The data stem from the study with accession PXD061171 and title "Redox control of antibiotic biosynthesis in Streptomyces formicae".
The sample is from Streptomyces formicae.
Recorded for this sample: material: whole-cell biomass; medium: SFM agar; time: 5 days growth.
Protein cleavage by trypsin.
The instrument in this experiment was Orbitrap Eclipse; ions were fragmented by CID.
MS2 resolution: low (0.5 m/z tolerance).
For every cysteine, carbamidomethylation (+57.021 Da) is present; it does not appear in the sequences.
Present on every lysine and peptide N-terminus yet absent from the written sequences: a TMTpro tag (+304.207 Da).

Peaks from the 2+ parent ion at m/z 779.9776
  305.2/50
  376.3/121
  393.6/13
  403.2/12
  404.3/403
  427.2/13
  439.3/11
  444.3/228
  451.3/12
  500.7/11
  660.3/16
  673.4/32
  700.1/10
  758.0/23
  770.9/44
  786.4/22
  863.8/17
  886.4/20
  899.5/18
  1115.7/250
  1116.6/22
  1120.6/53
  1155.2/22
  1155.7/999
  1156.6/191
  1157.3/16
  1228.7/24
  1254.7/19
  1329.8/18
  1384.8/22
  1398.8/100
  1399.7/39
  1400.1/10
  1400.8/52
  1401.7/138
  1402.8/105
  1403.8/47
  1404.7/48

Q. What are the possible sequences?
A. VPTAILTDLGVR
Estimated probability: 0.99

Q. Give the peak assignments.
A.
- a(1), 376.3
- b(1), 404.3
- y(4), 444.3
- b(4), 673.4
- parent-H2O 2+, 770.9
- b(5), 786.4
- y(8), 886.4
- b(6), 899.5
- b(8), 1115.7
- b(8) isotope, 1116.6
- y(11), 1155.7
- y(11) isotope, 1156.6
- b(9), 1228.7
- b(11), 1384.8

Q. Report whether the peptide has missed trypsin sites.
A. It has none.

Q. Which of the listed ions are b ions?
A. b1, b4, b5, b6, b8, b9 and b11.

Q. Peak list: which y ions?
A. y4, y8 and y11.